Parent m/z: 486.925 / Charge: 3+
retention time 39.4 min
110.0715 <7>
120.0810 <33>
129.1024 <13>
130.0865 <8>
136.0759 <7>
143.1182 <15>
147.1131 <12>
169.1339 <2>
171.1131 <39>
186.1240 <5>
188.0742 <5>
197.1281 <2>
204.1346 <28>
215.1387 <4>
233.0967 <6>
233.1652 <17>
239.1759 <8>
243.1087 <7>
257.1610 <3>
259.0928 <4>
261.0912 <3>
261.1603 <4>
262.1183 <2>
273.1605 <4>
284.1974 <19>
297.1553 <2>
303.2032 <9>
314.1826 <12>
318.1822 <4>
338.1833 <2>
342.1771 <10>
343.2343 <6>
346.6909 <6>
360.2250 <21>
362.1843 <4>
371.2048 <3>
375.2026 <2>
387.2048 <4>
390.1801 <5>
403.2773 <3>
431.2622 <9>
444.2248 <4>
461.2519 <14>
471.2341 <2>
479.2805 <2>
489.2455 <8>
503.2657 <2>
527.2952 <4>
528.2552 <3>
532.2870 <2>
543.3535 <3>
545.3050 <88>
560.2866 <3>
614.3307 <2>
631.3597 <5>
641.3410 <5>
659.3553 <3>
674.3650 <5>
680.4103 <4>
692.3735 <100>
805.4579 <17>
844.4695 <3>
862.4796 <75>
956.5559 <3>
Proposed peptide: MEEIYLHSLPVK
Confidence: 90%
Explained intensity: 10%
Cleavages seen: 6 of 11
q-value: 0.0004
Order not shown by the fragments: M1-E2, E3-I4, Y5-L6, S8-L9, P10-V11
Annotation:
m/z 110.0715: Imm-H
m/z 129.1024: y1-H2O
m/z 130.0865: y1-NH3
m/z 136.0759: Imm-Y
m/z 147.1131: y1
m/z 233.0967: a2
m/z 261.0912: b2
m/z 343.2343: y3
m/z 543.3535: y5
m/z 680.4103: y6
m/z 956.5559: y8

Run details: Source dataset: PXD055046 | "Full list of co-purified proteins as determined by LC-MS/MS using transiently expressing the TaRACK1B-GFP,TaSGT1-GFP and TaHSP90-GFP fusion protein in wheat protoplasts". Organism: Triticum aestivum. Proteins were cut into peptides with trypsin. Fragmentation technique: HCD.